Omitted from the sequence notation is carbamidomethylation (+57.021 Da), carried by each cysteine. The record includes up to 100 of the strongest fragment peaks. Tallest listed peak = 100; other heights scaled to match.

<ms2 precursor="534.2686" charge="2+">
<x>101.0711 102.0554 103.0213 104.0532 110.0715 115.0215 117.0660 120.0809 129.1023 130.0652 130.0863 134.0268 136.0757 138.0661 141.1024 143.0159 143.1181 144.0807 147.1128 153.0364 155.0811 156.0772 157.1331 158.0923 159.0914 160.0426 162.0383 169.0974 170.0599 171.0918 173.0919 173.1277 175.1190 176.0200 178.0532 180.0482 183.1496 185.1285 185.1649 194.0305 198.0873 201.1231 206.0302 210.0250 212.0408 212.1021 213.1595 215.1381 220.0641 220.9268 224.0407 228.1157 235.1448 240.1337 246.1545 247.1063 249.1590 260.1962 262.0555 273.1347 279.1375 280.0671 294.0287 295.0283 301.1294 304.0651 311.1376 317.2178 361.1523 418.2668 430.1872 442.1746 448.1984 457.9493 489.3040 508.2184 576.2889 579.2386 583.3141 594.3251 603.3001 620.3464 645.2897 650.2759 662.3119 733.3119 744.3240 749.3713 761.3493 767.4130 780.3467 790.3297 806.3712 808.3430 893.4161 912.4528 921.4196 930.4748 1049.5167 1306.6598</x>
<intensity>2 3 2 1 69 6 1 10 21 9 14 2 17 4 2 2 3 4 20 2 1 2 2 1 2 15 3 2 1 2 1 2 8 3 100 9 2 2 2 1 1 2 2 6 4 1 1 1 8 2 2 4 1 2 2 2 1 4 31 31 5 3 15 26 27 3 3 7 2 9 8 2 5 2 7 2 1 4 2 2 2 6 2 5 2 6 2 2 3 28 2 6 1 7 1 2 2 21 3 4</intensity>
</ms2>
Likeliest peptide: HYFMATGLK (confident, 99%)
Chemical formula: C50H74N12O12S
Precursor error: -4.1 ppm
Share of listed intensity explained: 49%
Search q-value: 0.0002
Observed mass: 1066.523 Da
Peak assignments:
| m/z | ion |
|---|---|
| 104.0532 | imm M |
| 110.0715 | imm H |
| 120.0809 | imm F |
| 129.1023 | y1-H2O |
| 130.0863 | y1-NH3 |
| 136.0757 | imm Y |
| 147.1128 | y1 |
| 155.0811 | int. AT-H2O |
| 173.0919 | int. AT |
| 201.1231 | y4-NH3^2+ |
| 260.1962 | y2 |
| 273.1347 | a2 |
| 301.1294 | b2 |
| 311.1376 | int. YF |
| 317.2178 | y3 |
| 361.1523 | int. MATG |
| 418.2668 | y4 |
| 430.1872 | b3-H2O |
| 448.1984 | b3 |
| 489.3040 | y5 |
| 579.2386 | b4 |
| 620.3464 | y6 |
| 650.2759 | b5 |
| 733.3119 | b6-H2O |
| 767.4130 | y7 |
| 780.3467 | a7 |
| 790.3297 | b7-H2O |
| 808.3430 | b7 |
| 921.4196 | b8 |
| 930.4748 | y8 |

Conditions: enzyme=trypsin. Where isotope peaks gave a fragment's charge, it was converted to its singly charged m/z.